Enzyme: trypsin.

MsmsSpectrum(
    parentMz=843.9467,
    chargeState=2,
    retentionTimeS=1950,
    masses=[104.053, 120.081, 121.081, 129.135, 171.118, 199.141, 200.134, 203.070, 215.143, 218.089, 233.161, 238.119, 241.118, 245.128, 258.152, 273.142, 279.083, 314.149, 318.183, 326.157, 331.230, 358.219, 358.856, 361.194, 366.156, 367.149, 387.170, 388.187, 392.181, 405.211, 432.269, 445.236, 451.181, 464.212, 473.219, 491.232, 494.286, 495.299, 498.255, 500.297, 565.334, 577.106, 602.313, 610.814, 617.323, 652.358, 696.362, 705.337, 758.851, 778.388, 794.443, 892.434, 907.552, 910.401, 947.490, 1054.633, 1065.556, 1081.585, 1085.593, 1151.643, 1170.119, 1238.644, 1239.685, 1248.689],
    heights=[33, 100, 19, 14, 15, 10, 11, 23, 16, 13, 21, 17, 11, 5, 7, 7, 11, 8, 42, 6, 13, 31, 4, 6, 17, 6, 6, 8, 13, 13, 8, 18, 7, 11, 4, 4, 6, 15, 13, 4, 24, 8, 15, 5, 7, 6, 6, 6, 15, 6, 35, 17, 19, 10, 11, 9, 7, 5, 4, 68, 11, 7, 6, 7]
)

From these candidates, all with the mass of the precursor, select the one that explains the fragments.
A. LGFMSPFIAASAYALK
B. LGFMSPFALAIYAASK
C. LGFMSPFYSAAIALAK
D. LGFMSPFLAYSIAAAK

The peptide is LGFMSPFIAASAYALK (A). Matching b and y ions: 11 for A, 7 for B, 7 for C and 7 for D.

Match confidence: 0.99
Assigned peaks:
* 104.05 = imm. M
* 120.08 = imm. F
* 171.12 = b2
* 245.13 = int PF
* 318.18 = b3
* 331.23 = y3
* 494.29 = y4
* 565.33 = y5
* 610.81 = y12-H2O 2+
* 652.36 = y6
* 778.39 = y15-H2O 2+
* 794.44 = y8
* 907.55 = y9
* 1054.63 = y10
* 1151.64 = y11
* 1238.64 = y12